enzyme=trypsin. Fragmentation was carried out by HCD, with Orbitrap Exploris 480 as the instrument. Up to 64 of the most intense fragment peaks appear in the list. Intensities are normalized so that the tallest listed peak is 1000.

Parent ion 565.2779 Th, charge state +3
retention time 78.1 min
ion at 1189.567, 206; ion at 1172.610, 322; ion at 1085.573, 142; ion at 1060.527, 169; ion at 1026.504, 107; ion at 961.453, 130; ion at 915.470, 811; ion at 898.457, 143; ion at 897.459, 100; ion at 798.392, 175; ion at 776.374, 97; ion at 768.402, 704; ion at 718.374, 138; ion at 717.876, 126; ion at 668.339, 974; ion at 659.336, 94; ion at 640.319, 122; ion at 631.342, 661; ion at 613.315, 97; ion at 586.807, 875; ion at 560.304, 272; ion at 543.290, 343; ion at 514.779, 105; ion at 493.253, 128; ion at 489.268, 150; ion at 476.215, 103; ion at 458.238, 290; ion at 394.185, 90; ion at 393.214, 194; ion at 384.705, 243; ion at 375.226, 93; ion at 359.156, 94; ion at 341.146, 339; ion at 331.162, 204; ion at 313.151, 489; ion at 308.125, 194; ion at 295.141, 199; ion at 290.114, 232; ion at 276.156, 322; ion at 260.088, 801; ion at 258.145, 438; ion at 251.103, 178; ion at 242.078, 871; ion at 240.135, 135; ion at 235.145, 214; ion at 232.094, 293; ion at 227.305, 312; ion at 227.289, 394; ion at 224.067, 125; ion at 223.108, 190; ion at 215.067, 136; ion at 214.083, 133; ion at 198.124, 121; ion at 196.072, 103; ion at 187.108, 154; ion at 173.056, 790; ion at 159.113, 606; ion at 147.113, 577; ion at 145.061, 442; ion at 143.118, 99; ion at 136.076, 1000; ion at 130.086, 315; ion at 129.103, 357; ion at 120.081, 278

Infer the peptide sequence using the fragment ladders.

Taking the precursor at m/z 565.2779 with its charge of 3+, we get a neutral mass of 1692.812 Da.

y ions: C-terminus first, starting mass water plus a proton (19.018):
y1 147.113: +128.095 = K
y2 276.156: +129.043 = E
y3 375.226: +99.070 = V
y4 489.268: +114.042 = N
y5 560.304: +71.036 = A
y6 631.342: +71.038 = A
y7 768.402: +137.060 = H
y8 915.470: +147.068 = F
y10 1085.573: +170.103 = a gap that fits A + V, or G + L/I (order open)
y11 1172.610: +87.037 = S
Step from the final y ion to the whole peptide (MH+): 521.21 = a gap of unknown composition

b ions, from the N-terminus, starting at a proton (1.007):
b2 173.056: +172.049 = a gap that fits D + G (order open)
b3 260.088: +87.032 = S
b4 359.156: +99.068 = V

The complement of y 1172.610 lies 163.06 from b 359.156: Y

Reading, N- to C-terminus: [gap 172.049]SVYS[gap 170.103]FHAANVEK (unresolved stretches are given as masses).

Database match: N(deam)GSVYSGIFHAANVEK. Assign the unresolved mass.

172.049: N(deam)G, 172.048 by calculation
170.103: GI, 170.106 by calculation
The peptide's calculated mass is 1692.811 Da.

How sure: 98%
Identified fragments: immonium Y (136.08); y12++ (668.34); y11++ (586.81); b3-H2O+ (242.08); y8+ (915.47); b3+ (260.09); b2+ (173.06); y7+ (768.40); y6+ (631.34); internal SV-CO (159.11); y1+ (147.11); a2+ (145.06); y2-H2O+ (258.15); y1-H2O+ (129.10); y10++ (543.29); b4-H2O+ (341.15); y11+ (1172.61); y2+ (276.16); y1-NH3+ (130.09); a3+ (232.09); y8++ (458.24); immonium F (120.08); y5+ (560.30); y7++ (384.71); internal YSG-H2O (290.11); a4+ (331.16); internal YSG (308.13); internal YS-CO (223.11); internal YS (251.10); internal SV (187.11); y4+ (489.27); y10+ (1085.57); y13++ M+1 (718.37); y13++ (717.88); y9++ (514.78); y8-H2O+ (897.46); y12-H2O++ (659.34); b4+ (359.16); y3+ (375.23); internal HAAN (394.19)